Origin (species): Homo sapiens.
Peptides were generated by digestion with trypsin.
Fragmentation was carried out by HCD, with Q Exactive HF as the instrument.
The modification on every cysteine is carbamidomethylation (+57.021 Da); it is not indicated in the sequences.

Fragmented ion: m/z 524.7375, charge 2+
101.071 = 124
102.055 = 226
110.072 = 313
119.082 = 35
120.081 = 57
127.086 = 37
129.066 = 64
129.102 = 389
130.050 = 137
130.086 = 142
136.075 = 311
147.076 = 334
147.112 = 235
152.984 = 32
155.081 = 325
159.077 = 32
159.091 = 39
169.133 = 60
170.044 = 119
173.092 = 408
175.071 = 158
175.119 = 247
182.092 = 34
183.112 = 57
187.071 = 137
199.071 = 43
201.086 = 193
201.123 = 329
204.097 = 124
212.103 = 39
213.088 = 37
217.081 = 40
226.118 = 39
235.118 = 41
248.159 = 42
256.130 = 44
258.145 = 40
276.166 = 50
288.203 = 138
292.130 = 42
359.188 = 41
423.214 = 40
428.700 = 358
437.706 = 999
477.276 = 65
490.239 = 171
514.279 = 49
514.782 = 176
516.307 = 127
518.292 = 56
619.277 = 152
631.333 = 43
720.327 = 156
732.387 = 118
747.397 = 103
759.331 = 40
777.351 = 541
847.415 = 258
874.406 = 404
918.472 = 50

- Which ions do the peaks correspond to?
  175.119 y1 +R; 490.239 y3 +WE; 619.277 y4 +E; 720.327 y5 +T; 777.351 y6 +G; 874.406 y7 +P; 437.706 y7 2+; 175.071 b2 +SS; 759.331 y6-H2O; 428.700 y7-H2O 2+; 147.076 a2; 256.130 internal PGT; 102.055 imm. E; 159.091 imm. W

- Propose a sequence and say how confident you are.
  #1 SSPGTEWER [99%]

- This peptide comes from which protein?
  Clathrin light chain A (CLTA, P09496), residues 205 to 213.

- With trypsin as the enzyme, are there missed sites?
  Zero missed sites.

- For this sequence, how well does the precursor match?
  From the calculated m/z, 524.7383, an error of -1.6 ppm follows.

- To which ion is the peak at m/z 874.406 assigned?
  m/z 874.406 is identified as y7, representing the last 7 residues (PGTEWER), charge 1+.